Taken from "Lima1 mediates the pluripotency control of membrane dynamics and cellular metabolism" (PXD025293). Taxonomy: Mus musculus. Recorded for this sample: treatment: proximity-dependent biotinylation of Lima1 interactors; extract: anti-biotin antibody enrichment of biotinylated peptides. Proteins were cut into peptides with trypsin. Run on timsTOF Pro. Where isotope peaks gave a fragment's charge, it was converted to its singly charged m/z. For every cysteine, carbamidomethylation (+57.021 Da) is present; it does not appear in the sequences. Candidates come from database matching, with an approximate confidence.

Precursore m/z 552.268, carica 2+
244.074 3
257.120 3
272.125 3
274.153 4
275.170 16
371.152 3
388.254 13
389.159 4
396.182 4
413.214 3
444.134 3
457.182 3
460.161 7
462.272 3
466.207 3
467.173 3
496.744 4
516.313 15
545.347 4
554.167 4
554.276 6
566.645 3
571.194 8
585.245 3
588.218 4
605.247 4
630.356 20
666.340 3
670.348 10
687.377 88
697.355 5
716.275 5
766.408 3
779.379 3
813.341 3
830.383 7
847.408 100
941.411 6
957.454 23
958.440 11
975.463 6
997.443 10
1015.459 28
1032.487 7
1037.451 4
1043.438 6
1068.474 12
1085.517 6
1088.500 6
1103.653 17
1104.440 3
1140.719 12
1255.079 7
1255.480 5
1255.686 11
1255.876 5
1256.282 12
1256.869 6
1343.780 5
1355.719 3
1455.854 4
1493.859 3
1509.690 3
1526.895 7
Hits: {"AGQCGNQIGAK": "very high, 99%"}
Modifications: only the fixed ones | Molecular formula: C43H74N16O16S | Calculated mass: 1102.5189 Da | Explained intensity: 57% | Bond coverage: 8 of 10 | Observed mass: 1102.521 Da | Termini: one end was not made by the enzyme
Peak annotations:
244.074 3 ?
257.120 3 ?
272.125 3 ?
274.153 4 ?
275.170 16 y3
371.152 3 ?
388.254 13 y4
389.159 4 ?
396.182 4 ?
413.214 3 internal GNQI
444.134 3 ?
457.182 3 ?
460.161 7 internal QCGN
462.272 3 ?
466.207 3 ?
467.173 3 ?
496.744 4 ?
516.313 15 y5
545.347 4 ?
554.167 4 ?
554.276 6 ?
566.645 3 ?
571.194 8 b6-NH3
585.245 3 ?
588.218 4 b6
605.247 4 ?
630.356 20 y6
666.340 3 ?
670.348 10 y7-NH3
687.377 88 y7
697.355 5 ?
716.275 5 b7
766.408 3 ?
779.379 3 ?
813.341 3 ?
830.383 7 y8-NH3
847.408 100 y8
941.411 6 ?
957.454 23 ?
958.440 11 y9-NH3
975.463 6 y9
997.443 10 ?
1015.459 28 y10-NH3
1032.487 7 y10
1037.451 4 ?
1043.438 6 ?
1068.474 12 ?
1085.517 6 ?
1088.500 6 ?
1103.653 17 ?
1104.440 3 ?
1140.719 12 ?
1255.079 7 ?
1255.480 5 ?
1255.686 11 ?
1255.876 5 ?
1256.282 12 ?
1256.869 6 ?
1343.780 5 ?
1355.719 3 ?
1455.854 4 ?
1493.859 3 ?
1509.690 3 ?
1526.895 7 ?